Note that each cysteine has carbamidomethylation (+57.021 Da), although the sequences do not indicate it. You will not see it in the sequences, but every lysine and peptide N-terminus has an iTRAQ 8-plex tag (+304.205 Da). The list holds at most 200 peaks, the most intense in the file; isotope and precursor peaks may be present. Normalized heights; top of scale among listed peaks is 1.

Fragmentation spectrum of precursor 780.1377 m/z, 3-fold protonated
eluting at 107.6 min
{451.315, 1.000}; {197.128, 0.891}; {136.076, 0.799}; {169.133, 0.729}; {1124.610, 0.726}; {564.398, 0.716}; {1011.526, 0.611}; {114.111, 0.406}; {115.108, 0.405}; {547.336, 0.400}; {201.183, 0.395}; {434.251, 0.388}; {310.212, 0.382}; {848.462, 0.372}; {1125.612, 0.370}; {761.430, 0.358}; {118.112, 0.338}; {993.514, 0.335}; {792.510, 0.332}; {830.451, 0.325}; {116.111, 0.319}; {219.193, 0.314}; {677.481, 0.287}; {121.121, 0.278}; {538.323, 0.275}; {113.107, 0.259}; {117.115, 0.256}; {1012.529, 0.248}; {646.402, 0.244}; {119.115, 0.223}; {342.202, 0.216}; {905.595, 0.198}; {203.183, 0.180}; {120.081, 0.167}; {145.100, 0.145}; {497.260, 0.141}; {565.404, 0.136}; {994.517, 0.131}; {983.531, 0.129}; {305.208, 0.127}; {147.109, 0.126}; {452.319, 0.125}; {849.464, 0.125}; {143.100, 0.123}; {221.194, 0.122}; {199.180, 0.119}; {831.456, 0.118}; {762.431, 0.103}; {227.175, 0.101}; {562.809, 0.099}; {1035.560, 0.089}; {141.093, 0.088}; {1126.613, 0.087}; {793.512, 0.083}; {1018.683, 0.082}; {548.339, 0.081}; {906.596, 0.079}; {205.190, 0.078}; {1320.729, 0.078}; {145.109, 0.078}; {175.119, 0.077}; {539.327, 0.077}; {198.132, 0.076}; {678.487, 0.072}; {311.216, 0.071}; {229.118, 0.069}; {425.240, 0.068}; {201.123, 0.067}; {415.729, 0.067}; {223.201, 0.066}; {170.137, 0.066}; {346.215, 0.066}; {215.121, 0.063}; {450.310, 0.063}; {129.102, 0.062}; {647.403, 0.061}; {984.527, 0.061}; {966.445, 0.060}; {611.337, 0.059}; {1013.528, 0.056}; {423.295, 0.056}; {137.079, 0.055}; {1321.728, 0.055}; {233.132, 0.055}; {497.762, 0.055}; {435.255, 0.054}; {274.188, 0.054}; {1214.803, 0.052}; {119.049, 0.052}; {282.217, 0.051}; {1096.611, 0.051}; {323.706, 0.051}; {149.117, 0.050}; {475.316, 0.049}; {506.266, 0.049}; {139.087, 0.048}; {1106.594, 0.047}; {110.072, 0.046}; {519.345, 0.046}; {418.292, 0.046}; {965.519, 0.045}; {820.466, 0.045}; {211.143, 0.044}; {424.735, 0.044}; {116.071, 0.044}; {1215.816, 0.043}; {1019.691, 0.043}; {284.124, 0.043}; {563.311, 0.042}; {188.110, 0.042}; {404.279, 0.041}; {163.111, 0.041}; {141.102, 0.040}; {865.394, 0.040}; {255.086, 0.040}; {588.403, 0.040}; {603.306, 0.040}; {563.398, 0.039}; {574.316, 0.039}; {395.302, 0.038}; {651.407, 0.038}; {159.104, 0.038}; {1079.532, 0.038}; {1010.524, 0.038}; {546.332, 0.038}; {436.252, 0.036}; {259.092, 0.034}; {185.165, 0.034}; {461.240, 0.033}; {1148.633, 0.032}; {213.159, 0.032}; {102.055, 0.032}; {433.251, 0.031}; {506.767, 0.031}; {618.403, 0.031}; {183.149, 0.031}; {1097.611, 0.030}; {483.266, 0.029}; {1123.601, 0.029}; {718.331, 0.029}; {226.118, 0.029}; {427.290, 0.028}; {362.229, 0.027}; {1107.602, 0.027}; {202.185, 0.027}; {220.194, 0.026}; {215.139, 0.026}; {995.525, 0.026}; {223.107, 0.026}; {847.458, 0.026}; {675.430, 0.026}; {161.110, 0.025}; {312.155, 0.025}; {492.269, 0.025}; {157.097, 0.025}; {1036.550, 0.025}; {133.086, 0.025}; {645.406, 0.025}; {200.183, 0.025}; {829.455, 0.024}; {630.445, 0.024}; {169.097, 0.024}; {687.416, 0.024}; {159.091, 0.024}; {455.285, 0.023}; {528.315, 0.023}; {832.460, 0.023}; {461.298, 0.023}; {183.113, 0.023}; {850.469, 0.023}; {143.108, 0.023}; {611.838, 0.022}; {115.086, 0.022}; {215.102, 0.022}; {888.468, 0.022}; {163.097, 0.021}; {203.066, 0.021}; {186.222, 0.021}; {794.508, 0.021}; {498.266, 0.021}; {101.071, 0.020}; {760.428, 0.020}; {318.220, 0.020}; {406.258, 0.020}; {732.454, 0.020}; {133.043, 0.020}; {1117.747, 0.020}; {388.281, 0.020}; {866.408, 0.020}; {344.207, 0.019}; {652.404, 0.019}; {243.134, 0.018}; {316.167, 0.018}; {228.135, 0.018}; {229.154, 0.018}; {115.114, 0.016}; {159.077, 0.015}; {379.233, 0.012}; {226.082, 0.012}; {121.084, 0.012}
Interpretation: EIVDSYLPVILDIIK, probability 0.99
Modified residues: only the fixed ones; Monoisotopic mass: 2337.4021 Da; Error: -4.6 ppm; Bonds covered: 14 of 14; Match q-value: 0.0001; Order not shown by the fragments: none
Assigned peaks:
- y1, 451.315
- y2, 564.398
- y3, 677.481
- y4, 792.510
- y5, 905.595
- y6, 1018.683
- y7, 1117.747
- y8, 1214.803
- b1, 434.251
- b2, 547.336
- b3, 646.402
- b4, 761.430
- b5, 848.462
- b6, 1011.526
- b7, 1124.610
- b9, 1320.729
- y2-NH3++, 274.188
- b5-H2O, 830.451
- b6-H2O, 993.514
- b7-H2O, 1106.594
- a1, 406.258
- a2, 519.345
- a3, 618.403
- a5, 820.466
- a6, 983.531
- a7, 1096.611
- int. PV-CO, 169.133
- int. LP-CO, 183.149
- int. IV-CO, 185.165
- int. PV, 197.128
- int. IL-CO, 199.180
- int. LD-CO, 201.123
- int. DS, 203.066
- int. LP, 211.143
- int. IV, 213.159
- int. VD, 215.102
- int. IL, 227.175
- int. LD, 229.118
- int. LPV, 310.212
- int. ILD, 342.202
- int. LPVI, 423.295
- int. ILDI, 455.285
- int. SYLP, 461.240
- int. PVILD, 538.323
- int. PVILDI, 651.407
- imm E, 102.055
- imm Y, 136.076
- reporter ion, 113.107
- reporter ion, 114.111
- reporter ion, 115.108
- reporter ion, 115.114
- reporter ion, 116.111
- reporter ion, 117.115
- reporter ion, 118.112
- reporter ion, 119.115
- reporter ion, 121.121
- imm Y M+1, 137.079
- int. PV-CO M+1, 170.137
- int. PV M+1, 198.132
- int. IL-CO M+1, 200.183
- int. LPV M+1, 311.216
- b1 M+1, 435.255
- y1 M+1, 452.319
- int. PVILD M+1, 539.327
- b2 M+1, 548.339
- y2 M+1, 565.404
- b3 M+1, 647.403
- y3 M+1, 678.487
- b4 M+1, 762.431
- y4 M+1, 793.512
- b5-H2O M+1, 831.456
- b5-H2O M+2, 832.460
- b5 M+1, 849.464
- b5 M+2, 850.469
- y5 M+1, 906.596
- a6 M+1, 984.527
- b6-H2O M+1, 994.517
- b6-H2O M+2, 995.525
- b6 M+1, 1012.529
- b6 M+2, 1013.528
- y6 M+1, 1019.691
- a7 M+1, 1097.611
- b7-H2O M+1, 1107.602
- b7 M+1, 1125.612
- b7 M+2, 1126.613
- y8 M+1, 1215.816
- b9 M+1, 1321.728

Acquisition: The sample originates from Homo sapiens. Conditions of this sample: material: uterosacral ligament connective tissue. Proteolytic enzyme: trypsin. Measurements were performed with Q Exactive as the instrument.